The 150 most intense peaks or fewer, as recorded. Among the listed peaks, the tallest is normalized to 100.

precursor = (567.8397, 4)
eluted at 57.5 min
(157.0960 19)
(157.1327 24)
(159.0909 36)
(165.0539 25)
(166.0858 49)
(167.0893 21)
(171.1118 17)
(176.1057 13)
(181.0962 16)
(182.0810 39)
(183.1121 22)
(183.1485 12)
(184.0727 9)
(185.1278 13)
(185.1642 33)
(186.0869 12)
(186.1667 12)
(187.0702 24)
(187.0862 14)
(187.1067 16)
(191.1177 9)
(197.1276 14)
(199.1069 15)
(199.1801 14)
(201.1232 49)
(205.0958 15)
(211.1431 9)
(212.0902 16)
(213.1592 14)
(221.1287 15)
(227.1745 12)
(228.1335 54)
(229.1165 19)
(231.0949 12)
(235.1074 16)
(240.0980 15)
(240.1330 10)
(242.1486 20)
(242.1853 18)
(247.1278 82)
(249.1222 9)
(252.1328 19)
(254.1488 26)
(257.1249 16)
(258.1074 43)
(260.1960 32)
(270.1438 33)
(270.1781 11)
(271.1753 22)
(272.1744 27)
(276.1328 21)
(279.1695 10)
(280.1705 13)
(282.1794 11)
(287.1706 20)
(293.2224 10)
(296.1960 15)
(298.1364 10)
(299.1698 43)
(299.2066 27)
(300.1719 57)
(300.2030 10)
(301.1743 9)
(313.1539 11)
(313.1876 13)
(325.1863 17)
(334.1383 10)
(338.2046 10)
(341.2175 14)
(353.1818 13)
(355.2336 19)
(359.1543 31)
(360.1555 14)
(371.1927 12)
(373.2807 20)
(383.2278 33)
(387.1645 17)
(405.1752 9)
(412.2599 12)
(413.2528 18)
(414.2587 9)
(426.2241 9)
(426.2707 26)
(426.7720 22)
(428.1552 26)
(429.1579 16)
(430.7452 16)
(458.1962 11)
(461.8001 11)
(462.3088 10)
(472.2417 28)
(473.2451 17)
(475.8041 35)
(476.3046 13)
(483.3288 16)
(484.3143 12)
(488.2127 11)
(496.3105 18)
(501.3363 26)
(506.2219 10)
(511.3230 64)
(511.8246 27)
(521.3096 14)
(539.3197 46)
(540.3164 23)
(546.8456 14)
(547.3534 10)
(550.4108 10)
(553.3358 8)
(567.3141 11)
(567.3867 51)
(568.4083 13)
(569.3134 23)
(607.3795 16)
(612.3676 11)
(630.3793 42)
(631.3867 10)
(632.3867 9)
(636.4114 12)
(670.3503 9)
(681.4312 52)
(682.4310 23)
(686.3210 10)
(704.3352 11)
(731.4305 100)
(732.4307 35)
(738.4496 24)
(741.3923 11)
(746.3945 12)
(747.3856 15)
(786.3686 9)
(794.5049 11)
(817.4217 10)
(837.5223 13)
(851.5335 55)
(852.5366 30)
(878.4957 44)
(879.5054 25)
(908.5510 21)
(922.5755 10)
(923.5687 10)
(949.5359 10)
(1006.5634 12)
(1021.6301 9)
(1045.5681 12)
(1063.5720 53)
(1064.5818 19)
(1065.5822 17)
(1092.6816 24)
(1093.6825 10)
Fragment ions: {"731.4305": "y6", "511.3230": "b10²⁺", "851.5335": "b8", "228.1335": "int(GVA)", "1063.5720": "y10", "681.4312": "b6", "878.4957": "y7", "299.1698": "int(GVAA)", "630.3793": "y5", "732.4307": "y6+i", "475.8041": "b9²⁺", "383.2278": "int(PTAL)", "270.1438": "int(PTA)", "260.1960": "y2", "359.1543": "int(TEQ)", "852.5366": "b8+i", "472.2417": "int(TEQI)", "511.8246": "b10²⁺+i", "299.2066": "b2", "426.2707": "b8²⁺", "501.3363": "y4", "879.5054": "y7+i", "1092.6816": "b11", "682.4310": "b6+i", "426.7720": "b8²⁺+i", "276.1328": "int(GAF)", "242.1486": "int(VAA)", "373.2807": "y3", "1064.5818": "y10+i", "252.1328": "int(PTA-H2O)", "355.2336": "int(QIL)", "496.3105": "int(PTALI)", "242.1853": "y2-H2O", "473.2451": "int(TEQI)+i", "171.1118": "b1", "1065.5822": "y10+2i", "430.7452": "y7-H2O²⁺", "483.3288": "y4-H2O", "360.1555": "int(TEQ)+i", "546.8456": "b11²⁺", "341.2175": "b6²⁺", "353.1818": "int(EQI-H2O)", "476.3046": "b9²⁺+i", "313.1876": "int(AAIG)", "1045.5681": "y10-H2O", "371.1927": "int(EQI)", "484.3143": "y4-NH3", "1006.5634": "y9", "186.0869": "int(GGA)", "612.3676": "y5-H2O", "794.5049": "b7", "282.1794": "b2-NH3", "270.1781": "int(IGV)", "1093.6825": "b11+i", "949.5359": "y8", "631.3867": "y5+i", "506.2219": "int(FTEQ)", "1021.6301": "b10", "553.3358": "int(PTALIG)"}
Match: [Carbamidomethyl]-IKPTALIGVAAIGGAFTEQILK (prob. 70%)

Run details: The sample: genotype: wild type. The digestion used trypsin. The fragmentation method was HCD.